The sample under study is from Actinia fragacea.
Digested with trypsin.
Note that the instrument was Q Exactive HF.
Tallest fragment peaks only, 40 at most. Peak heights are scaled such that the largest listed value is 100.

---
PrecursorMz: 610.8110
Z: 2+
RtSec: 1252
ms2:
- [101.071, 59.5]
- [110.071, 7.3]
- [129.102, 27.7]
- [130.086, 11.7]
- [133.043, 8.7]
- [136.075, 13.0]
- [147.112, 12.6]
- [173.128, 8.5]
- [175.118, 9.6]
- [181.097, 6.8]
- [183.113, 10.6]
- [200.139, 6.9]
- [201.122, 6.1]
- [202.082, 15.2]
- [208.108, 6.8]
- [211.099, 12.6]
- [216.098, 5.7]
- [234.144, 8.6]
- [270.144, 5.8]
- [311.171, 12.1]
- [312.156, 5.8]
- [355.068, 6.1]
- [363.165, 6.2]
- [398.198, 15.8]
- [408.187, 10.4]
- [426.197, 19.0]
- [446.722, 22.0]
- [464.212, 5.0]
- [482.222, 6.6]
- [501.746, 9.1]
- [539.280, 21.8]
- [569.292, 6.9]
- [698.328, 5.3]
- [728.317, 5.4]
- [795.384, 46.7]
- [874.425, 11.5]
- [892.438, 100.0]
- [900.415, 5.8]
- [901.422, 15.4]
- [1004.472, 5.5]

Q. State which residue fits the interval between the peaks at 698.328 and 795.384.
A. The interval measures 97.056 and matches proline (P), residue mass 97.053.

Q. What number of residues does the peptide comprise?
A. A total of 11 residues.

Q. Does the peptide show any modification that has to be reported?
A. No.

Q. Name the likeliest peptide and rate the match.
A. LSQPPEGTTYK
How sure: 0.99
Other candidates: -

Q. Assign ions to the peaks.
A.
mz,ion
101.071,immonium Q
129.102,y1-H2O
130.086,y1-NH3
136.075,immonium Y
147.112,y1
173.128,a2
183.113,b2-H2O
201.122,b2
216.098,int SQ
311.171,b3-H2O
312.156,b3-NH3
398.198,y7 2+
446.722,y8 2+
482.222,int PPEGT
501.746,y9-H2O 2+
569.292,y5
698.328,y6
795.384,y7
874.425,y8-H2O
892.438,y8

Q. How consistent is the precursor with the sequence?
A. The theoretical value, m/z 610.8115, yields a relative error of -0.8 ppm.

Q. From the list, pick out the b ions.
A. b2.

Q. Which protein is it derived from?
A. Ubiquitin-conjugating enzyme E2 variant 1-like (LOC116297361, A0A6P8I8M2, Actinia tenebrosa), residues 131 to 141.